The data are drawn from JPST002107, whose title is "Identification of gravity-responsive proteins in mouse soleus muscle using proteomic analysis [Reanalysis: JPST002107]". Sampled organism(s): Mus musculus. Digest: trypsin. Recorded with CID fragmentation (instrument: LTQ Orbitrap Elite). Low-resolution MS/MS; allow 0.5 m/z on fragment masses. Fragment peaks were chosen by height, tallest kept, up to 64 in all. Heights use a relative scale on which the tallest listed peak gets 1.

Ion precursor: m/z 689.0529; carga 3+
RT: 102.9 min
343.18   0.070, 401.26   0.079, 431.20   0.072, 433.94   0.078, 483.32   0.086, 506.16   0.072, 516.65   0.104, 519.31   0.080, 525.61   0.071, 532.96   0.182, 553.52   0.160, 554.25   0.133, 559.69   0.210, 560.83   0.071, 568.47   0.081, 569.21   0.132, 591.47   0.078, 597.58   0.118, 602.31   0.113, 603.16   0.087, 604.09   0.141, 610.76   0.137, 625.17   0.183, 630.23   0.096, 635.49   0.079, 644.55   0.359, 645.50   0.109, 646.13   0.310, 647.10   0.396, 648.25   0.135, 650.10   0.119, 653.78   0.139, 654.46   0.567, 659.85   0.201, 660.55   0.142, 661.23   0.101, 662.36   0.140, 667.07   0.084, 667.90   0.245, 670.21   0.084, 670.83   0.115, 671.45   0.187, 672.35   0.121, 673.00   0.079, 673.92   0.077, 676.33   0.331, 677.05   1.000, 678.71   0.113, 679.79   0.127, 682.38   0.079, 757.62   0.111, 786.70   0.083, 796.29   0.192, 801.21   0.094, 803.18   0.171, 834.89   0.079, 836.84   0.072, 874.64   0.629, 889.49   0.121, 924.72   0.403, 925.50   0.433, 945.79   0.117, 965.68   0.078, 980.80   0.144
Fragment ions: 401.26 (y3 +IIR); 644.55 (y5 +QD); 757.62 (y6 +L); 889.49 (b15++); 645.50 (y5 isotope)
First choice: LK[+58.0055]QEYFVVAATLQDIIR
Certainty: speculative